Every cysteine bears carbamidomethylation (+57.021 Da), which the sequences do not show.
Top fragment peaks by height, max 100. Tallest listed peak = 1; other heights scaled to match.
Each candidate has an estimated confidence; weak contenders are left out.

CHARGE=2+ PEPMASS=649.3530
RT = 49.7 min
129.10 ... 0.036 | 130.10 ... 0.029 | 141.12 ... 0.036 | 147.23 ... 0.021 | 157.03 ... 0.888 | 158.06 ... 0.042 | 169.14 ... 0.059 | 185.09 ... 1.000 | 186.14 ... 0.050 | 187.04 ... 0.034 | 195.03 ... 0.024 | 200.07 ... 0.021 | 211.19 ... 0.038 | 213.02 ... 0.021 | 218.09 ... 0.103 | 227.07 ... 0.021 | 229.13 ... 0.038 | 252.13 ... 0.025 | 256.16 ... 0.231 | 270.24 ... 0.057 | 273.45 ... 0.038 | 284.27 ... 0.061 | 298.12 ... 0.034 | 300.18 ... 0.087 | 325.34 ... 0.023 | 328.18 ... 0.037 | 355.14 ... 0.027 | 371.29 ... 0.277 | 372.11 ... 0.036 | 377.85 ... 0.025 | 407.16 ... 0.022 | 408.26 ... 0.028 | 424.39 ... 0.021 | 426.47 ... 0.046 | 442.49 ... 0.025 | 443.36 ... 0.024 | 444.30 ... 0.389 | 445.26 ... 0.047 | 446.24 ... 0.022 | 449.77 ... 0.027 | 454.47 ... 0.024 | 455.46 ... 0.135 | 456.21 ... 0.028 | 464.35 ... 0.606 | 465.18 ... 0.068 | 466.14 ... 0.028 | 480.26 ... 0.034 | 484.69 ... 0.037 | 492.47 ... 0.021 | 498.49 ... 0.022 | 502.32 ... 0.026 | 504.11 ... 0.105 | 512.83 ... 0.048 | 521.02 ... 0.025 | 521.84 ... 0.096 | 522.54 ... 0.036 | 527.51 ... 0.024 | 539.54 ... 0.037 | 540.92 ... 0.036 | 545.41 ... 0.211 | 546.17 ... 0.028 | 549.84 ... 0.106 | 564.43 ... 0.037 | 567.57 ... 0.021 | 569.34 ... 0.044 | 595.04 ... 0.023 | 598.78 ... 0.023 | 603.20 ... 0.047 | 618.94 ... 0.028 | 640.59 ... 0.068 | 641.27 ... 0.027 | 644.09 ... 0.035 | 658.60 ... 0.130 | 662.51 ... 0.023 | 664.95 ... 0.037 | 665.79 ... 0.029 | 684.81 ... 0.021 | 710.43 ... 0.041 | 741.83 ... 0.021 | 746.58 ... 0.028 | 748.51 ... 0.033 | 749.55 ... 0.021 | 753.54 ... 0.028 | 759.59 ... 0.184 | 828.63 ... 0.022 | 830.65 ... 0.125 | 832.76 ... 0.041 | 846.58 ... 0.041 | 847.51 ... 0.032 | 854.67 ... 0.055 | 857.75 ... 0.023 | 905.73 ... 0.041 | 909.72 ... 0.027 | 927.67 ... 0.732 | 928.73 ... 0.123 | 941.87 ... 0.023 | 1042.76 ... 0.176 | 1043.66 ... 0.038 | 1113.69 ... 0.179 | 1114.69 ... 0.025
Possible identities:
1) ALADPATLTPEAK [confident, 99%]
Molecular formula: C57H96N14O20; Calculated monoisotopic mass: 1296.6925 Da; Mass error: -0.8 ppm; Explained intensity: 69%; Observed mass: 1296.691 Da; Stretches of unproven order: A1-L2, P10-E11
Fragment matches:
147.23 → y(1)
157.03 → a(2)
185.09 → b(2)
218.09 → y(2)
256.16 → b(3)
371.29 → b(4)
372.11 → b(4) 13C
444.30 → y(4)
445.26 → y(4) 13C
455.46 → y(9)-H2O++
464.35 → y(9)++
521.84 → y(10)++
545.41 → y(5)
658.60 → y(6)
753.54 → b(8)
759.59 → y(7)
830.65 → y(8)
854.67 → b(9)
927.67 → y(9)
928.73 → y(9) 13C
1042.76 → y(10)
1043.66 → y(10) 13C
1113.69 → y(11)
1114.69 → y(11) 13C

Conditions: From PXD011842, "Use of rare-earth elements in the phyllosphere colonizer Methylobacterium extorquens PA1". Source organism: Methylorubrum extorquens PA1. Proteolysis was carried out with trypsin. The mass spectrometer used was Orbitrap Fusion, with HCD as the fragmentation method. Fragment masses are of low resolution, good to about 0.5 m/z.